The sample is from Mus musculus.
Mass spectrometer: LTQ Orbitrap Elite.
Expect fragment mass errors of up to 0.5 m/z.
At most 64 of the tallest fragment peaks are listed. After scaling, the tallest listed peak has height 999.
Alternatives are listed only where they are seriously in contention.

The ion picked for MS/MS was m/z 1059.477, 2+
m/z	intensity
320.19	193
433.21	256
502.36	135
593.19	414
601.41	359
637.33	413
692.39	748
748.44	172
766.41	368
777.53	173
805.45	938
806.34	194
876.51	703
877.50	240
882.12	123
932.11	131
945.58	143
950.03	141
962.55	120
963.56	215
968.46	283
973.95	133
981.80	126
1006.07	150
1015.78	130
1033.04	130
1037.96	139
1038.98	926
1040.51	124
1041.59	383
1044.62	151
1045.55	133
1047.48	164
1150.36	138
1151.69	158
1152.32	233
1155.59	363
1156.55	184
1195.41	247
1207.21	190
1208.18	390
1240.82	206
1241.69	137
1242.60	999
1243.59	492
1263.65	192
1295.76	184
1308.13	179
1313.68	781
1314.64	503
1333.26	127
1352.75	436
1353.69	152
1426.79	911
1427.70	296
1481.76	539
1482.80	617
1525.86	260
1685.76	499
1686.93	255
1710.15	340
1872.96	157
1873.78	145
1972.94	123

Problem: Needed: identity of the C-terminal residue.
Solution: K, that is, lysine.

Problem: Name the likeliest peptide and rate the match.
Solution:
1. (-nh3)-QAHLC(cam)VLASNC(cam)DEPMYVK	99%

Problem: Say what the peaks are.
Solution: b3 (320.19); b4 (433.21); b5 (593.19); y5 (637.33); b6 (692.39); y6-H2O (748.44); y6 (766.41); a7 (777.53); b7 (805.45); b7 isotope (806.34); b8 (876.51); b8 isotope (877.50); b9-H2O (945.58); b9 (963.56); y16++ (968.46); y8 (1041.59); y9 (1155.59); y9 isotope (1156.55); y10 (1242.60); y10 isotope (1243.59); y11 (1313.68); y11 isotope (1314.64); b12 (1352.75); b12 isotope (1353.69); y12 (1426.79); y12 isotope (1427.70); b13 (1481.76); b13 isotope (1482.80); y13 (1525.86); y14 (1685.76); y14 isotope (1686.93); b16 (1872.96); b16 isotope (1873.78)

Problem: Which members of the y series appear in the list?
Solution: y5, y6, y8, y9, y10, y11, y12, y13, y14 and y16.

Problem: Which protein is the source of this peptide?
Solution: Small ribosomal subunit protein eS12 (Rps12, P63323), residues 46 to 63.